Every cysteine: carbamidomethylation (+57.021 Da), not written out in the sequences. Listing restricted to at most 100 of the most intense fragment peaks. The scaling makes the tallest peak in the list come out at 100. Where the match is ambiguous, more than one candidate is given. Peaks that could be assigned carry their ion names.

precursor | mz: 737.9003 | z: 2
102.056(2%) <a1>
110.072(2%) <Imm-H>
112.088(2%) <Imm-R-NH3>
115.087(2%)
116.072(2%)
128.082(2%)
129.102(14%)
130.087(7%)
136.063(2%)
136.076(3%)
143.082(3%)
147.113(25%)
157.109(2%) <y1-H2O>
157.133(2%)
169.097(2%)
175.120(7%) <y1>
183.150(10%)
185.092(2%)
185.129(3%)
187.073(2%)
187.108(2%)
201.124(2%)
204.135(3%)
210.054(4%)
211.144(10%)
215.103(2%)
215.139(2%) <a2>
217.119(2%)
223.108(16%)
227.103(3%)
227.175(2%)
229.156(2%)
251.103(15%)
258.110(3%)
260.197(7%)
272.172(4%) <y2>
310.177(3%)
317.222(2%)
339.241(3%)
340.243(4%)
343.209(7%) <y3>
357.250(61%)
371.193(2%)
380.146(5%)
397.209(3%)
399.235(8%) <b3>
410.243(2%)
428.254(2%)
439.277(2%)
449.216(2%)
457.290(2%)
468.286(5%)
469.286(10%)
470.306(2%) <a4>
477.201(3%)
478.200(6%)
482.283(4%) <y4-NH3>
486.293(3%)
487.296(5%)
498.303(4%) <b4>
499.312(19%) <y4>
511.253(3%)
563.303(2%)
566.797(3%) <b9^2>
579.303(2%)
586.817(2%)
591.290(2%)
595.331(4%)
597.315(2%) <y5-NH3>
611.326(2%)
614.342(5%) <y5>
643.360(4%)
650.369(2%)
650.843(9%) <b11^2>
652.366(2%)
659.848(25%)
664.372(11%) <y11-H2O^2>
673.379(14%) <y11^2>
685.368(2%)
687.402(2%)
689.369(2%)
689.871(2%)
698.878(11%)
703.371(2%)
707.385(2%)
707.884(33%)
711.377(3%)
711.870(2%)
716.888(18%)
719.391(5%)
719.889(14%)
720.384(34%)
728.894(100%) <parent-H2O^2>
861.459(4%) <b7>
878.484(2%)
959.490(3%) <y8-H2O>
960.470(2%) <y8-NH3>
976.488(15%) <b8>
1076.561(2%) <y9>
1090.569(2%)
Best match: EIRVPHEDRAPR [firm]
Mods: none
Molecular formula: C62H103N23O19
Calculated monoisotopic mass: 1473.7801 Da
Mass error: +4.1 ppm
Matched intensity: 34%
Bond coverage: 8 of 11
Organism: Caenorhabditis elegans
Residues whose order the peaks leave open: I2-R3, P5-E7

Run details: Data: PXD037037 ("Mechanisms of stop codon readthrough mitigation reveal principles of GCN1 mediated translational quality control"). Species in the dataset: Caenorhabditis elegans and Homo sapiens. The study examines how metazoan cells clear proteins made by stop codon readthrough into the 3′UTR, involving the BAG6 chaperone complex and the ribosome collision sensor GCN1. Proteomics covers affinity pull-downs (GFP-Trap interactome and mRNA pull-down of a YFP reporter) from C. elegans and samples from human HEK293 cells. The peptides come from proteins digested with trypsin. Instrument and fragmentation method: Q Exactive HF, HCD.